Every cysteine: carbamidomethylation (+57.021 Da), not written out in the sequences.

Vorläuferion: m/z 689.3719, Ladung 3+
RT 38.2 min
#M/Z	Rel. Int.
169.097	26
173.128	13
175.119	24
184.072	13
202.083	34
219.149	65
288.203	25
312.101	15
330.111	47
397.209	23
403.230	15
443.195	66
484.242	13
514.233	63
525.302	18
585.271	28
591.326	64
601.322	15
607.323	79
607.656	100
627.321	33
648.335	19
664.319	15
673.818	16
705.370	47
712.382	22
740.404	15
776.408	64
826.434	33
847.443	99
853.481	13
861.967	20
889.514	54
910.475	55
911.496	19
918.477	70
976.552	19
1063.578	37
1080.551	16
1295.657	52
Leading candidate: FVPALDKPETDLLSHLDR
Estimated confidence: 99%
PTMs: none
Monoisotopic mass: 2065.0844 Da
Error: +4.6 ppm
From protein: Dual specificity protein phosphatase 12 (DUSP12, Q9UNI6)
Protein's organism: Homo sapiens
Order not shown by the fragments: F1-V2, P3-A4, L5-D6, P8-D11, S14-H15, L16-D17
Peak identities:
607.656: y16+++ isotope
607.323: y16+++
219.149: a2
910.475: y16++
1295.657: y11
627.321: y5
826.434: y14++
175.119: y1
397.209: int(PALD)
712.382: y12++
648.335: y11++
525.302: int(PALDK)
403.230: y3
740.404: y6
853.481: y7

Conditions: The sample derives from Homo sapiens. Sample details: run type: fraction series; strain: Hep3B; material: cells; health: hepatocellular carcinoma; method: Q Exactive, data-dependent LC-MS/MS; fraction: fraction 10. Method used for fragmentation: HCD.